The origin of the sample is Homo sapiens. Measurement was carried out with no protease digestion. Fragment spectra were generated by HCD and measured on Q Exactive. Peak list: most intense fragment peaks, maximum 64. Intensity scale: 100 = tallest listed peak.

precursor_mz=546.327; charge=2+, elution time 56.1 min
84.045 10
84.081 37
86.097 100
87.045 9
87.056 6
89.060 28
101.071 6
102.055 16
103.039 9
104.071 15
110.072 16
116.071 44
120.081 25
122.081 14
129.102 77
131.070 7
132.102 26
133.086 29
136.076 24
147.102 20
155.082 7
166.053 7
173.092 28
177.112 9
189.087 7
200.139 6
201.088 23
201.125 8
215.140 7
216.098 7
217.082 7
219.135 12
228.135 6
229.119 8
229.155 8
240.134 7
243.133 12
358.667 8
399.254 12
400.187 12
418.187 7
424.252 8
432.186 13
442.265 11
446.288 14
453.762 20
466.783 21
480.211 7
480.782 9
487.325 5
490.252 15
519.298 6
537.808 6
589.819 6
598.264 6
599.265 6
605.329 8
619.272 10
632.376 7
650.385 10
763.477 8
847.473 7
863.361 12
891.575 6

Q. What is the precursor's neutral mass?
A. It comes to 1090.639 Da, via (m/z − 1.00728) × 2.

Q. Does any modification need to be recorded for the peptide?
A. No modifications to list.

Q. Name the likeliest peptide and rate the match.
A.
- AEKLYKNIL | 99%

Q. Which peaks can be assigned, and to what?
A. 84.045 is imm(E-H2O) | 84.081 is imm(K-NH3) | 86.097 is imm(L/I) | 87.056 is imm(N) | 102.055 is imm(E) | 132.102 is y1 | 136.076 is imm(Y) | 173.092 is a2 | 201.088 is b2 | 424.252 is b4-H2O | 442.265 is b4 | 446.288 is y7^2+ | 480.782 is b8^2+ | 487.325 is y4 | 537.808 is precursor-NH3^2+ | 605.329 is b5 | 650.385 is y5 | 763.477 is y6 | 847.473 is b7 | 891.575 is y7

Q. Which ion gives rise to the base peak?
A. m/z 86.097 is due to imm(L/I), that is, the immonium ion of leucine or isoleucine.

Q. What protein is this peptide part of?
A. RNA polymerase-associated protein CTR9 homolog (CTR9, Q6PD62), residues 516 to 524.

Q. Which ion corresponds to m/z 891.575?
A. m/z 891.575 represents y7, namely the last 7 residues (KLYKNIL), charge 1+.